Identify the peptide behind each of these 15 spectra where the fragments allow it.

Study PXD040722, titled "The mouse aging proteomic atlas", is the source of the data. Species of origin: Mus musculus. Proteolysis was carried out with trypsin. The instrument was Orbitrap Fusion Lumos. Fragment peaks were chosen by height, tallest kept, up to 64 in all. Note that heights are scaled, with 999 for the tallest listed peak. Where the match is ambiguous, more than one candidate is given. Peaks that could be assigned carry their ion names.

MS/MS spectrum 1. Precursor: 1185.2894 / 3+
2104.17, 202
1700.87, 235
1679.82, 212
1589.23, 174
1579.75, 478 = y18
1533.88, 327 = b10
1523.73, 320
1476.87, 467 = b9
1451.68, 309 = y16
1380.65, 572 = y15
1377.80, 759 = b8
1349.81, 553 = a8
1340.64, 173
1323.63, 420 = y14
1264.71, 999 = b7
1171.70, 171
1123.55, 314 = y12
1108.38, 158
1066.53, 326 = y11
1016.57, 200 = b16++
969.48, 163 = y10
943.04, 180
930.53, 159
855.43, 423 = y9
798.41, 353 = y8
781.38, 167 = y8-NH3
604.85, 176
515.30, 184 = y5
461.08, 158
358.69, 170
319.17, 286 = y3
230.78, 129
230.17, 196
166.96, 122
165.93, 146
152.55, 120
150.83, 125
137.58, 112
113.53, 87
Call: [TMTpro]-GP[Oxidation]K[TMTpro]GENGIVGPTGSVGAAGP[Oxidation]SGPNGP[Oxidation]P[Oxidation]GPVGSR (toss-up) / [TMTpro]-GP[Oxidation]K[TMTpro]GENGIVGPTGSVGAAGP[Oxidation]SGPNGPP[Oxidation]GP[Oxidation]VGSR (long shot)
The doubt is over which residue is modified.

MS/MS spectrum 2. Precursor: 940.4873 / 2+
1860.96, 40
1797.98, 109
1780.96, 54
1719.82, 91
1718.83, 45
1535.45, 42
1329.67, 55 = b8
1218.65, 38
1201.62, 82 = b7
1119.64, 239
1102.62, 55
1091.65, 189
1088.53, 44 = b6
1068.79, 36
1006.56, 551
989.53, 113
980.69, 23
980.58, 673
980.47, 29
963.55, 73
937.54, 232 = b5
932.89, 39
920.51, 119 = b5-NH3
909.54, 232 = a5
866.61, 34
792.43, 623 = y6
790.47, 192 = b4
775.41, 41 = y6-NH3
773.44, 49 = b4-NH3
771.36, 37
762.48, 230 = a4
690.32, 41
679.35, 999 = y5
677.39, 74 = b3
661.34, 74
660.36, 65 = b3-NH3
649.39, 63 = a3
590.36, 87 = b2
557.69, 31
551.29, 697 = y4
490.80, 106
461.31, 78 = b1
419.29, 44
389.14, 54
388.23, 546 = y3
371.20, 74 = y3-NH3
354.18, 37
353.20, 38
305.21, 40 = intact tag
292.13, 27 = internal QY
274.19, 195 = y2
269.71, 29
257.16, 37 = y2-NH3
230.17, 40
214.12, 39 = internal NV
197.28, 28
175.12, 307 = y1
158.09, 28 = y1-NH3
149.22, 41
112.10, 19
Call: [+304.2071]-RESIFC[+47.9847]IQYNVR (toss-up)

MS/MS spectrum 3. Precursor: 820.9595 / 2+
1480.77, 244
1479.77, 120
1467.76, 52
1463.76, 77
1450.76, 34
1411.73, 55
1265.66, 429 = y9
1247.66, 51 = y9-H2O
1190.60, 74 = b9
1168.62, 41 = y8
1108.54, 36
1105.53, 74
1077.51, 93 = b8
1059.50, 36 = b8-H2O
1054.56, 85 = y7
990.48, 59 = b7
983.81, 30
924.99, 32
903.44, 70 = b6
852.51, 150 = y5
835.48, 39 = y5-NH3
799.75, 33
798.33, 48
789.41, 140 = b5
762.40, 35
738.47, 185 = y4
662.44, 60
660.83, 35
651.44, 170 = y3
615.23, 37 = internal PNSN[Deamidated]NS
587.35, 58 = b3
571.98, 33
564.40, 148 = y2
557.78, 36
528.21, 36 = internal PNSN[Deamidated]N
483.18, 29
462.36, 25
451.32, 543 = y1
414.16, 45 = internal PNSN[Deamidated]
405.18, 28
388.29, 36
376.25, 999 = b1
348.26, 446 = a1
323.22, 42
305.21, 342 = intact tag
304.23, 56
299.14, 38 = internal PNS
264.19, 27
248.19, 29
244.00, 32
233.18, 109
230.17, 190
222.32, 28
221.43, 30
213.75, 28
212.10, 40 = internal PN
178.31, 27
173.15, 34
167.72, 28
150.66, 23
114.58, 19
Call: [TMTpro]-APNSN[Deamidated]NSSIK[TMTpro] (near certain)
Calculated monoisotopic mass: 1639.9026 Da | Mass error: +1.1 ppm | Explained intensity: 70% | Cleavages seen: 8 of 9 | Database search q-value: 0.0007 | From protein: Mitochondrial inner membrane protein OXA1L (Oxa1l, Q8BGA9) | Position in protein: 412-421 | Protein's organism: Mus musculus

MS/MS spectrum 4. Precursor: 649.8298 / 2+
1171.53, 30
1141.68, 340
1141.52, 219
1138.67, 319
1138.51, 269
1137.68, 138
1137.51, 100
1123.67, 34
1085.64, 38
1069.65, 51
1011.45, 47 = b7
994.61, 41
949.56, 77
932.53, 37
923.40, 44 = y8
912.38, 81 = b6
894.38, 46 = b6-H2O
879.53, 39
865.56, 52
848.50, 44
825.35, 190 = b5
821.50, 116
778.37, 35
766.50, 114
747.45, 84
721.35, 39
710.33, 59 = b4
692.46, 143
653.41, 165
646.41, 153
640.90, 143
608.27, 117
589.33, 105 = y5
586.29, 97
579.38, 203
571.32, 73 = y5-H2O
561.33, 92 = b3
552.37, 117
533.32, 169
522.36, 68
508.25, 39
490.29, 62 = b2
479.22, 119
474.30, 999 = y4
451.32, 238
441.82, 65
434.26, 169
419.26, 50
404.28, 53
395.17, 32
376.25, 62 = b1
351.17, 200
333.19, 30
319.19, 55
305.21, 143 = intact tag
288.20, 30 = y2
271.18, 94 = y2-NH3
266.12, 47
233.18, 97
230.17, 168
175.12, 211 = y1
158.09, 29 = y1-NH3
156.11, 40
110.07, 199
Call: [+304.2071]-ANAC[+45.9877]N[+0.9840]SVIR (very likely)
From protein: Sarcoplasmic/endoplasmic reticulum calcium ATPase 1 (Atp2a1, Q8R429) | Position in protein: 468-476 | Protein's organism: Mus musculus

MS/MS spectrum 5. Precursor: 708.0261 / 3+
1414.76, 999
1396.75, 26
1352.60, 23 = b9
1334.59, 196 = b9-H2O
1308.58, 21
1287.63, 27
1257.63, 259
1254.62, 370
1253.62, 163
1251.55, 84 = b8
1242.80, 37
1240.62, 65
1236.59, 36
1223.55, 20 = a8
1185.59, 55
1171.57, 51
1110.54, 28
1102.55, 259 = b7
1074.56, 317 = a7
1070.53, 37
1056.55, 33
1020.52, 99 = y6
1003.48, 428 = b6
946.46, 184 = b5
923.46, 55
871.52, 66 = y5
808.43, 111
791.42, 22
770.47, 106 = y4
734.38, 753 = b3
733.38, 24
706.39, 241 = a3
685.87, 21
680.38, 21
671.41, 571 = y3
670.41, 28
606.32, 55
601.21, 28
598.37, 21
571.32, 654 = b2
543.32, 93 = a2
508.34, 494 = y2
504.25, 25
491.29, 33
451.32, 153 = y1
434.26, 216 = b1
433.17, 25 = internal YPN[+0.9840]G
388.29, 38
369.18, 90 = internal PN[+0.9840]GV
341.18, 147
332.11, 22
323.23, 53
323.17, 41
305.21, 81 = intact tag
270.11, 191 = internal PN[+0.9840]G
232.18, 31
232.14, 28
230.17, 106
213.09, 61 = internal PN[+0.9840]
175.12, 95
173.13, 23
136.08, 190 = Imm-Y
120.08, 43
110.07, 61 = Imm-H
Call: [+304.2071]-EHYPN[+0.9840]GVC[+45.9877]TVYGK[+304.2071] (very likely)
From protein: F-actin-capping protein subunit alpha-2 (Capza2, P47754) | Position in protein: 134-146 | Protein's organism: Mus musculus

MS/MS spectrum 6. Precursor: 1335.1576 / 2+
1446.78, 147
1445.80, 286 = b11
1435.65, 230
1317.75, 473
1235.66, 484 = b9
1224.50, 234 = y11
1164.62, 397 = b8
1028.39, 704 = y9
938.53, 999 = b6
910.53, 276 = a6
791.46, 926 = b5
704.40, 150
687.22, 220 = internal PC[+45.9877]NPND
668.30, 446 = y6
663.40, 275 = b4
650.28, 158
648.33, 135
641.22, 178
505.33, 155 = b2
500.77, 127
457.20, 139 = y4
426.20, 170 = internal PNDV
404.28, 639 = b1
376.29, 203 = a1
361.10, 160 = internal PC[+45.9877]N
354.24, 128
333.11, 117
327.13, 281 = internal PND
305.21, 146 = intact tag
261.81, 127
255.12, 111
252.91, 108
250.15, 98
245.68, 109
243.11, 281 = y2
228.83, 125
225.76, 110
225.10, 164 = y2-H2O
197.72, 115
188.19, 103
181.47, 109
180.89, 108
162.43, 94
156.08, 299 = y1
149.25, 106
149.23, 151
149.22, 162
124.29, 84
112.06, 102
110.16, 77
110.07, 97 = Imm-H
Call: [+304.2071]-VTGTQFPEAPLPVPC[+45.9877]NPNDVSH (very likely)
From protein: Bifunctional epoxide hydrolase 2 (Ephx2, P34914) | Position in protein: 216-237 | Protein's organism: Mus musculus

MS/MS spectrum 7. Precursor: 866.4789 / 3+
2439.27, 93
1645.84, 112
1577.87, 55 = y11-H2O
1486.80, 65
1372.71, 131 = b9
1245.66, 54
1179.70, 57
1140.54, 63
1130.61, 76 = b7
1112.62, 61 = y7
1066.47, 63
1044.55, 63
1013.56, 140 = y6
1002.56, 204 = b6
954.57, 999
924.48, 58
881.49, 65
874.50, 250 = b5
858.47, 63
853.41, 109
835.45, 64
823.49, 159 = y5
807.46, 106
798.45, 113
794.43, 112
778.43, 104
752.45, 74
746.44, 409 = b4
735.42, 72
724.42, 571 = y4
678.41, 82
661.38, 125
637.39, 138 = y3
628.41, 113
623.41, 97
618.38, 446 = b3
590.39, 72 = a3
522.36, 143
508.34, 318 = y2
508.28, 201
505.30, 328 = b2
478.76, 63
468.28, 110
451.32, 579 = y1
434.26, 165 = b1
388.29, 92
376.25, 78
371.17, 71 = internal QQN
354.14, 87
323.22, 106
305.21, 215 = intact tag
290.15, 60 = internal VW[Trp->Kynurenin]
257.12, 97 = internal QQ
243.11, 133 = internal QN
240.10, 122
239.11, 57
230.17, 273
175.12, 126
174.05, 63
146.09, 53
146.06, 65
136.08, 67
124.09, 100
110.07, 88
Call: [TMTpro]-EAIQQQQNQLVW[Trp->Kynurenin]VSEGK[TMTpro] (very likely)
Calculated monoisotopic mass: 2596.4106 Da | Mass error: +1.6 ppm | Explained intensity: 49% | Cleavages seen: 15 of 16 | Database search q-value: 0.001 | From protein: Tight junction protein 1 (Tjp1, P39447) | Position in protein: 788-804 | Protein's organism: Mus musculus

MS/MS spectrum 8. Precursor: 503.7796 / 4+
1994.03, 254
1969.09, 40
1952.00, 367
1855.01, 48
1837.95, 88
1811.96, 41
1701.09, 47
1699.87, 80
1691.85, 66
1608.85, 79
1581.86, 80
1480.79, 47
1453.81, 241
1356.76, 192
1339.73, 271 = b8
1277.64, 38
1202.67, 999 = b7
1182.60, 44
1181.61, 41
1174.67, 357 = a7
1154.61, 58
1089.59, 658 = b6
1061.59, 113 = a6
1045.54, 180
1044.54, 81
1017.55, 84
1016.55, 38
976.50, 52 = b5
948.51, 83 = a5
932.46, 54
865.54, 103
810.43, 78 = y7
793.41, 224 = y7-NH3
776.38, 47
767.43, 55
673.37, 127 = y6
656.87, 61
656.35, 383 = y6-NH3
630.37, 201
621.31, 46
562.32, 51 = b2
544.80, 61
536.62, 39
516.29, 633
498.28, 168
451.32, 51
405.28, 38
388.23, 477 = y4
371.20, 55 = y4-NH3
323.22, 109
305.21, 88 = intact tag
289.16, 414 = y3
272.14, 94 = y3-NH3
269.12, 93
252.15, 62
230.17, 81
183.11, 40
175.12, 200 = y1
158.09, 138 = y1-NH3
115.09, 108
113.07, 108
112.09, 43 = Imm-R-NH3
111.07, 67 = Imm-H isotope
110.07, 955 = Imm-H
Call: [TMTpro]-QEREELLHRQ[Deamidated]VGGR (very likely)
Calculated monoisotopic mass: 2011.0884 Da | Mass error: +0.5 ppm | Explained intensity: 57% | Cleavages seen: 8 of 13 | From protein: Trichohyalin (Tchh, A0A0B4J1F9) | Position in protein: 1409-1422 | Protein's organism: Mus musculus

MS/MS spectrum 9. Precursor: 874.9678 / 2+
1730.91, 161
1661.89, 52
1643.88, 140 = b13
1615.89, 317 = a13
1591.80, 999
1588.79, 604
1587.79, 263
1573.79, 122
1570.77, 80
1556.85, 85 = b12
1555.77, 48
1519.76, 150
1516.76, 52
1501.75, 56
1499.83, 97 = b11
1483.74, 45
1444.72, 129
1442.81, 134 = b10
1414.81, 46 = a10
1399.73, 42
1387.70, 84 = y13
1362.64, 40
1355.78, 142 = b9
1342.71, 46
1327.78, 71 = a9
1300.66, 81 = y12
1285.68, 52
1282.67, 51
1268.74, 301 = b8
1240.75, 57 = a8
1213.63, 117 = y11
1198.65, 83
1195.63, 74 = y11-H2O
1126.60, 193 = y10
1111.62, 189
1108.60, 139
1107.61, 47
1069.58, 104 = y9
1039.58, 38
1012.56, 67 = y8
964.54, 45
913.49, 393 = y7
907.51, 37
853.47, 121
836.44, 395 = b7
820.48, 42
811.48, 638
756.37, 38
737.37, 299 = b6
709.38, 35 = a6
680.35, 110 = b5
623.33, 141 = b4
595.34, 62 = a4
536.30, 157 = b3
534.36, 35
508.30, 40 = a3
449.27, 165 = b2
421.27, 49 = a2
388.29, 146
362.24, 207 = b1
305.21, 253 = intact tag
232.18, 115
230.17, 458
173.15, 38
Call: [TMTpro]-GSSSGGVK[TMTpro]SSGGSS (near certain)
Calculated monoisotopic mass: 1747.9198 Da | Mass error: +0.7 ppm | Explained intensity: 46% | Cleavages seen: 13 of 13 | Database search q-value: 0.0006 | From protein: Keratin, type II cytoskeletal 1 (KRT1, P04264) | Position in protein: 617-630 | Protein's organism: Homo sapiens

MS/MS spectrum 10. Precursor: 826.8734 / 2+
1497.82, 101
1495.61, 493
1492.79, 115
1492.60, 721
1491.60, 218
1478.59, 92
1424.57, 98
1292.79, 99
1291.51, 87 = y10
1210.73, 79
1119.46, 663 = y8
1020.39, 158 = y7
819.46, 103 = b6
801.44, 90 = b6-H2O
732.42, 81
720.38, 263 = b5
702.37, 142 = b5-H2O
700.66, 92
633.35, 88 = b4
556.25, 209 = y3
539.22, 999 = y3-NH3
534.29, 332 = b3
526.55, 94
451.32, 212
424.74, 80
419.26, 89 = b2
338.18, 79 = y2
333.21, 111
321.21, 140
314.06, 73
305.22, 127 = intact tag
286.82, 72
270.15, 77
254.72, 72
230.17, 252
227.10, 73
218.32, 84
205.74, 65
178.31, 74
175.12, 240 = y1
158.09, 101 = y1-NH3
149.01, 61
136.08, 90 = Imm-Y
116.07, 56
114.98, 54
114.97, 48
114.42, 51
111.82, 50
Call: [+304.2071]-GGDVSVC[+45.9877]EW[+31.9898]YR (toss-up)

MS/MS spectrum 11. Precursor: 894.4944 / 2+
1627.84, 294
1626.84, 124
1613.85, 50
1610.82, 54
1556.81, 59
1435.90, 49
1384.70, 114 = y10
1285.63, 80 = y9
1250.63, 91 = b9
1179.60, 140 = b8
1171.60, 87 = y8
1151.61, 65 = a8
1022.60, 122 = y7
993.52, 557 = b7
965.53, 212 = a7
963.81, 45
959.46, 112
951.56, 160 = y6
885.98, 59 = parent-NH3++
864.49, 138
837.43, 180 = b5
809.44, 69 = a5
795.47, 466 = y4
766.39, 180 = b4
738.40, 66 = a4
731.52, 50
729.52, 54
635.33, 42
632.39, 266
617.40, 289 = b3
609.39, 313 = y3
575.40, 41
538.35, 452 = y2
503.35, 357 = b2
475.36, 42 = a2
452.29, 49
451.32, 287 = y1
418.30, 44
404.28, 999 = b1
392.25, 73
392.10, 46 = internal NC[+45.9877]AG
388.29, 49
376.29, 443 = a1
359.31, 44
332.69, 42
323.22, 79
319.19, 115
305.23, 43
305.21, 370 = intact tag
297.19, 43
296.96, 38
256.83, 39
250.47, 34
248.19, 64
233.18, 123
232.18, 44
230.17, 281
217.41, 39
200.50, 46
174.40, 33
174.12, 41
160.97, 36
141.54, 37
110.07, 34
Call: [+304.2071]-VVNC[+45.9877]AGVWASK[+304.2071] (very likely)
From protein: Sarcosine dehydrogenase, mitochondrial (Sardh, Q99LB7) | Position in protein: 268-278 | Protein's organism: Mus musculus

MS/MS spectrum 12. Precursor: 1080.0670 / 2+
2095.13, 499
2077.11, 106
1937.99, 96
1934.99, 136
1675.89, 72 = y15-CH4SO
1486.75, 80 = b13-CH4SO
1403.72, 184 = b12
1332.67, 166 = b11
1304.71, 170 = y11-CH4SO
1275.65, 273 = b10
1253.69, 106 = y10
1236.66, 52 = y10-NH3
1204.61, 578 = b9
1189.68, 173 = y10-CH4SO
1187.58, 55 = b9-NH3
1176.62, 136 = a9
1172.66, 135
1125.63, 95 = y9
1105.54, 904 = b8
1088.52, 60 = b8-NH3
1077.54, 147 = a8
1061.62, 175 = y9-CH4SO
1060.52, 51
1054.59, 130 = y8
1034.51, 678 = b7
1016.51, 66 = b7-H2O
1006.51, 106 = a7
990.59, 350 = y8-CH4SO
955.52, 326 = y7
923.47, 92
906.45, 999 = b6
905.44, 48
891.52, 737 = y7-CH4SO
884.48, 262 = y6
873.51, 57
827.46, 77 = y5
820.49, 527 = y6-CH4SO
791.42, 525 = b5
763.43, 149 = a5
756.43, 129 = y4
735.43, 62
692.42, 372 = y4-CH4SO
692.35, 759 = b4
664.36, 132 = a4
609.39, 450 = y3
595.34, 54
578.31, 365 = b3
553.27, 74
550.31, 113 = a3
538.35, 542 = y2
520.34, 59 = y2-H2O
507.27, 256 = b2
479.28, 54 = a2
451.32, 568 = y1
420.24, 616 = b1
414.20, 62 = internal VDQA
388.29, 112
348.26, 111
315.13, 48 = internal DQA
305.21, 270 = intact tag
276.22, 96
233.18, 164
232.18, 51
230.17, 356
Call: [TMTpro]-DSANVDQAVAGAM[Oxidation]ASK[TMTpro] (near certain)
Calculated monoisotopic mass: 2158.1185 Da | Mass error: +0.4 ppm | Explained intensity: 85% | Cleavages seen: 15 of 15 | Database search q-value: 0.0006 | From protein: Succinate-semialdehyde dehydrogenase, mitochondrial (Aldh5a1, Q8BWF0) | Position in protein: 305-320 | Protein's organism: Mus musculus

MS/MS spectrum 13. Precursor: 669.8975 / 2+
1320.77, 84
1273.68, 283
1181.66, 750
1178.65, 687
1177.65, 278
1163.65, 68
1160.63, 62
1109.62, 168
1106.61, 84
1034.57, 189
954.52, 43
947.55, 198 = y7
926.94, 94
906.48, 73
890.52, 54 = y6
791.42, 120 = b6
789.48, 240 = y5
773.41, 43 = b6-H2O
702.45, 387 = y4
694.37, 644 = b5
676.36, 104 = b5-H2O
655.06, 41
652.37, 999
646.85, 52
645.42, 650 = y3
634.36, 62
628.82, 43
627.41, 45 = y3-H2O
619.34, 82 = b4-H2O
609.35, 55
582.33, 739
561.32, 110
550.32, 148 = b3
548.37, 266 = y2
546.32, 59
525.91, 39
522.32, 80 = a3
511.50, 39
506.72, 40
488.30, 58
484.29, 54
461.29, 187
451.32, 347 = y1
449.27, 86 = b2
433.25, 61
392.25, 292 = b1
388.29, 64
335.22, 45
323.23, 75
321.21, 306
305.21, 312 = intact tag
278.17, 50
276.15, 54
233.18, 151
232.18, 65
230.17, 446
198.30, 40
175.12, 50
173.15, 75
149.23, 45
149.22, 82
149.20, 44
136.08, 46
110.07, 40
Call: [TMTpro]-SGTSGPPK[TMTpro] (near certain)
Calculated monoisotopic mass: 1337.7800 Da | Mass error: +0.3 ppm | Explained intensity: 36% | Cleavages seen: 7 of 7 | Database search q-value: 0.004 | From protein: Acyl-coenzyme A synthetase ACSM2, mitochondrial (Acsm2, Q8K0L3) | Position in protein: 222-229 | Protein's organism: Mus musculus

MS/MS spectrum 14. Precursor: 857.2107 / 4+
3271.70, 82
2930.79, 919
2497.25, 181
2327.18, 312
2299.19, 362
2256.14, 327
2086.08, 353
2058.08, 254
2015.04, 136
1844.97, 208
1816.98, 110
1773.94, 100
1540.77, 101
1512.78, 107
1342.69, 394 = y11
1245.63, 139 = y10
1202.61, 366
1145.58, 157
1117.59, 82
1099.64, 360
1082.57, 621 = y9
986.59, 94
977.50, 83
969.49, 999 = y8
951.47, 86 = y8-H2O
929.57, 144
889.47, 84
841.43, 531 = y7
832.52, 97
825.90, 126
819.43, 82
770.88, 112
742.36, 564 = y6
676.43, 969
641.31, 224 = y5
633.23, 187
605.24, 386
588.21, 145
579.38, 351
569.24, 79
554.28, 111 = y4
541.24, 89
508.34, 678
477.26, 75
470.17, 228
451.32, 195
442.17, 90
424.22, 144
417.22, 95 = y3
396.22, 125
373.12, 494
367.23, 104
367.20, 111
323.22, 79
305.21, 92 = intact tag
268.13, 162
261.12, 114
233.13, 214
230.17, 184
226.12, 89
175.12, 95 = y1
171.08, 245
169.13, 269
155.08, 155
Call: [TMTpro]-LK[TMTpro]SDTAAAAVRQM[Oxidation]N[Deamidated]PYIQVTSHQNR isolated at M+1 (toss-up) / [TMTpro]-LK[TMTpro]SDTAAAAVRQ[Deamidated]M[Oxidation]NPYIQVTSHQNR isolated at M+1 (long shot) / [TMTpro]-LK[TMTpro]SDTAAAAVRQM[Oxidation]NPYIQVTSHQNR isolated at M+2 (long shot)
The extra dalton could be deamidation or an isotope peak.
From protein: Ubiquitin-like modifier-activating enzyme 1 (Uba1, Q02053) | Position in protein: 527-551 | Protein's organism: Mus musculus

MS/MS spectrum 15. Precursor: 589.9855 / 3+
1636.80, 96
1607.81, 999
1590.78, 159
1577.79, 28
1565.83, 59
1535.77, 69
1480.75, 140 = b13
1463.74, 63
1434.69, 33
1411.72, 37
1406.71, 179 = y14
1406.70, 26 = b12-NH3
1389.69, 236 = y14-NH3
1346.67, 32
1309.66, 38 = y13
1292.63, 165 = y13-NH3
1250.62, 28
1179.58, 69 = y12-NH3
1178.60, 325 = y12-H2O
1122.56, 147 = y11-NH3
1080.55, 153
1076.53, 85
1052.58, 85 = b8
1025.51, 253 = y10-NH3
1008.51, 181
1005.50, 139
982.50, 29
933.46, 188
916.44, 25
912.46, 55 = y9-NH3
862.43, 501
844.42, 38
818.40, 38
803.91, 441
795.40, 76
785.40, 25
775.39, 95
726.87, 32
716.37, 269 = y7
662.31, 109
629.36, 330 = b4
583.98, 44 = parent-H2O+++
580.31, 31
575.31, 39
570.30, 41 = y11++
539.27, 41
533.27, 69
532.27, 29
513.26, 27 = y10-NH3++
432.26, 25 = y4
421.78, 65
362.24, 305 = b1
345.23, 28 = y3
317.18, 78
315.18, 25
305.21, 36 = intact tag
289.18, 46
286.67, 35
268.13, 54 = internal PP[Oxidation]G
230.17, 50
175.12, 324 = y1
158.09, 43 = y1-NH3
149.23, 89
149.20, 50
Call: [TMTpro]-GPP[Oxidation]GPP[Oxidation]GRP[Oxidation]GNSGIR (likely)